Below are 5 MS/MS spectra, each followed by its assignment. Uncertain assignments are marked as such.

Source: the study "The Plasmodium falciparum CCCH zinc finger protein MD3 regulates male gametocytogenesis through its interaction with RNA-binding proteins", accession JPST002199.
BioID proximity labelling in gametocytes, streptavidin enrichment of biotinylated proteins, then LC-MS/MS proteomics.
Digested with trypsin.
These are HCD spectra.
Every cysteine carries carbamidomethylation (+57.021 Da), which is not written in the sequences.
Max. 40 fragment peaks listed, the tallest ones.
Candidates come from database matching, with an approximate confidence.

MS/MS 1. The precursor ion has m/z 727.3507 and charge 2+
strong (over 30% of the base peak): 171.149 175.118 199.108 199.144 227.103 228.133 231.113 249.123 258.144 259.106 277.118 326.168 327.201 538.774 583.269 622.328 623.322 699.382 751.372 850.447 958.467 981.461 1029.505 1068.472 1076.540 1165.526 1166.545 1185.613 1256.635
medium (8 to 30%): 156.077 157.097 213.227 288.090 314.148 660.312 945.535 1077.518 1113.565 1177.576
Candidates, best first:
1. EFTPEVQASW[+3.9949]QK, 40%
2. something else, 60%
Labelled peaks: a2 at 249.123, y9 at 1076.540, b2 at 277.118, y9++ at 538.774, y7 at 850.447, y5 at 623.322, y6 at 751.372, b2-H2O at 259.106, y2-NH3 at 258.144, y10 at 1177.576

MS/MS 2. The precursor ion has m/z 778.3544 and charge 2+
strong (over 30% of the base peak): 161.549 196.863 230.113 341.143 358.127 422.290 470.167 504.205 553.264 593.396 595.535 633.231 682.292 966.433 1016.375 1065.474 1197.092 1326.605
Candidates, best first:
1. TQFNVW[+31.9898]DTAGQEK, 35%
2. something else, 65%
Labelled peaks: b2 at 230.113, y11 at 1326.605, y9 at 1065.474, y8 at 966.433

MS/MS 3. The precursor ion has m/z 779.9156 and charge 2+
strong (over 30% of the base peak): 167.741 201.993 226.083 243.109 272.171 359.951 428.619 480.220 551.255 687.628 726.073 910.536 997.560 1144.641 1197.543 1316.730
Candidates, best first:
1. NQATFSPIVTVEPR, 90%
Labelled peaks: b2 at 243.109, y8 at 910.536, y9 at 997.560, y10 at 1144.641, y12 at 1316.730, y2 at 272.171, b2-NH3 at 226.083

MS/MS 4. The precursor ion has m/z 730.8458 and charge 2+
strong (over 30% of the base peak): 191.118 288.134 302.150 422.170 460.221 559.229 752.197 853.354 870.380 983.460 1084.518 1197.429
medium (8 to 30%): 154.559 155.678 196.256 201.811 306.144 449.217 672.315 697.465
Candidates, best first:
1. GTFATLS[-18.0106]ELHCDK, 55%
2. GTFATLSE[-18.0106]LHCDK, 35%
Labelled peaks (top candidate): b3-H2O at 288.134, y7-NH3 at 853.354, y7 at 870.380, y8 at 983.460, y4 at 559.229, y3 at 422.170, y9 at 1084.518, b5-H2O at 460.221, y5 at 672.315, internal-S[-18.0106]ELH at 449.217, b3 at 306.144

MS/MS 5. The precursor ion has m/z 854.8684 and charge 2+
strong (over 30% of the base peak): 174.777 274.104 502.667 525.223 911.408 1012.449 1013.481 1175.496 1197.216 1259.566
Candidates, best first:
1. GTDIM[+15.9949]YTGTLDCW[+3.9949]R, 40%
2. something else, 60%
Labelled peaks: y8 at 1012.449, y7 at 911.408, b3 at 274.104, y3 at 525.223, y9 at 1175.496